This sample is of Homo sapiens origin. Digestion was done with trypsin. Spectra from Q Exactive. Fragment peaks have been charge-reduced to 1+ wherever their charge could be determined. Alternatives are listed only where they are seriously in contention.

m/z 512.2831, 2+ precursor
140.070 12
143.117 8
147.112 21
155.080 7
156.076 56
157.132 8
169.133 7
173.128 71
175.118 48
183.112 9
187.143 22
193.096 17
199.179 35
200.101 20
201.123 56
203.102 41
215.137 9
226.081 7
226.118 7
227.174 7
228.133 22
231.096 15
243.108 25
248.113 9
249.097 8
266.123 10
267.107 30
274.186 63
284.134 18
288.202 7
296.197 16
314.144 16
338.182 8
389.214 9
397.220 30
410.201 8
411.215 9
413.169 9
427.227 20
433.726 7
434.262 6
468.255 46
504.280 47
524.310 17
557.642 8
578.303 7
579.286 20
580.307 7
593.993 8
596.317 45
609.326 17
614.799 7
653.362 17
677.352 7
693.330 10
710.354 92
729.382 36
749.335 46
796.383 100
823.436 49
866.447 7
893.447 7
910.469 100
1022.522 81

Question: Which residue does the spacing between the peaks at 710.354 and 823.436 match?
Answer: The distance between the peaks is 113.082, which fits the residue mass of leucine or isoleucine (L/I), 113.084.

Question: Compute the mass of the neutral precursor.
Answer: In daltons, 1022.552, from (m/z − 1.00728) × 2.

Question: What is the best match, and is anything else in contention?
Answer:
1. ISINQALQH (99%)

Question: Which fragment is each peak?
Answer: {"y_8": 910.469, "y_6": 710.354, "a_2": 173.128, "b_2": 201.123, "y_1": 156.076, "y_7": 823.436, "y_4": 468.255, "y_5": 596.317, "y_2-NH3": 267.107, "y_3": 397.220, "internal NQ": 243.108, "internal IN": 228.133, "internal QA": 200.101, "internal INQA": 427.227, "y_5-NH3": 579.286, "y_2": 284.134, "b_3-H2O": 296.197, "internal NQA": 314.144, "y_6-NH3": 693.330, "y_2-H2O": 266.123, "b_2-H2O": 183.112, "y_8-NH3": 893.447, "y_4-NH3++": 226.118}

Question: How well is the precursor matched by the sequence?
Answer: The error is +0.7 ppm relative to the theoretical m/z of 512.2827.

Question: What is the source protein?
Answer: Serine/threonine-protein kinase PRP4 homolog (PRP4K, Q13523), residues 992 to 1000.